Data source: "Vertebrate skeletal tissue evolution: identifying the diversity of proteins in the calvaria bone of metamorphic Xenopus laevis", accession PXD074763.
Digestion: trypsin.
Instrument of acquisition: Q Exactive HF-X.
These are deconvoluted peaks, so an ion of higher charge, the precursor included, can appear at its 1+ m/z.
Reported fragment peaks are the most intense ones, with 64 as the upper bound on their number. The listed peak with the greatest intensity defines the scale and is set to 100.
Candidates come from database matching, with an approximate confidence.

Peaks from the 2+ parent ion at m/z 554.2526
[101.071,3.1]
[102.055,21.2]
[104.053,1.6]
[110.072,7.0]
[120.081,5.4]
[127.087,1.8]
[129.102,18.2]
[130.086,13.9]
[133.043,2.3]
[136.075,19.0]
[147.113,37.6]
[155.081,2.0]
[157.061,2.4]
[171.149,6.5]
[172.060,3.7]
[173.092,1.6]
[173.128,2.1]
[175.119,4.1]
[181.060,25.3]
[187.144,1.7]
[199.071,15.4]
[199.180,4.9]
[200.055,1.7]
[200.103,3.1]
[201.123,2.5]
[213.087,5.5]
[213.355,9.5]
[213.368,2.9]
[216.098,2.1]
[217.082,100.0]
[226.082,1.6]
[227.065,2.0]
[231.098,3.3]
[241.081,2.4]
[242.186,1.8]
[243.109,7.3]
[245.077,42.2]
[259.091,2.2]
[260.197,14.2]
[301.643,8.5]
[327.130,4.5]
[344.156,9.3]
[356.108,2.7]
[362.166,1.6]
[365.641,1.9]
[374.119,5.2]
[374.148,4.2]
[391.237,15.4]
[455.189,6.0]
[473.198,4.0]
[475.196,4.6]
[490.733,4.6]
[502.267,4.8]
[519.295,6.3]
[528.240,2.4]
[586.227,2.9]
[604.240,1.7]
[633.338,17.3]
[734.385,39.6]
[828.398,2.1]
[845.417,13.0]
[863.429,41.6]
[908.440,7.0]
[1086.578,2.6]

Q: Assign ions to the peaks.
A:
  147.11 y1 +K
  260.20 y2 +L
  391.24 y3 +M
  519.30 y4 +Q
  633.34 y5 +N
  734.39 y6 +T
  863.43 y7 +E
  245.08 b2 +DE
  374.12 b3 +E
  129.10 y1-H2O
  130.09 y1-NH3
  242.19 y2-H2O
  502.27 y4-NH3
  845.42 y7-H2O
  227.07 b2-H2O
  356.11 b3-H2O
  217.08 a2
  213.09 internal ET-H2O
  216.10 internal TN
  231.10 internal ET
  241.08 internal EE-H2O
  243.11 internal NQ
  259.09 internal EE
  344.16 internal TNQ
  374.15 internal NQM
  473.20 internal ETNQ
  475.20 internal TNQM
  101.07 immonium Q
  102.06 immonium E
  104.05 immonium M

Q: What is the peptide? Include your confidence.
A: DEETNQMLK (confident)

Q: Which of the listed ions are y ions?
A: y1, y2, y3, y4, y5, y6 and y7.

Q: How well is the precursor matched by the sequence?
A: By calculation the m/z is 554.2530, which means an error of -0.7 ppm.

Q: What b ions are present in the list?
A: b2 and b3.